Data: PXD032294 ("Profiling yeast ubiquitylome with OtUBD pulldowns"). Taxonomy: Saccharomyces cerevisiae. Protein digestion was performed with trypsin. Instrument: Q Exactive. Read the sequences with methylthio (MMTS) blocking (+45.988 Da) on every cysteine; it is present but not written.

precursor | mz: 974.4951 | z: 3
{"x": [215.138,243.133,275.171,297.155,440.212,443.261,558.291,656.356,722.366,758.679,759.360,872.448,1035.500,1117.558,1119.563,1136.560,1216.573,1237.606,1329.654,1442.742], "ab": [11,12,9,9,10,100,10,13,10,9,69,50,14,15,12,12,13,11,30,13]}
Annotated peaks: 275.171 (y(2) +QK); 443.261 (y(4) +PA); 558.291 (y(5) +D); 759.360 (y(7) +SN); 872.448 (y(8) +L); 1035.500 (y(9) +Y); 1136.560 (y(10) +T); 1237.606 (y(11) +T); 243.133 (b(2) +EL); 1216.573 (b(11)); 1329.654 (b(12) +L); 1442.742 (b(13) +L); 215.138 (a(2)); 297.155 (internal-PAQ)
Potential peptides:
* ELSSEQLKDGELLLETTYLSNDPAQK | fairly high
Cleavages seen: 12 of 25 | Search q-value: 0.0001 | Protein: Uncharacterized membrane protein YML131W (YML131W, Q03102) | Location: 36-61 | Neutral mass: 2920.463 Da | Order not shown by the fragments: E1-L2, S3-E11, L14-E15, S20-N21, P23-A24, Q25-K26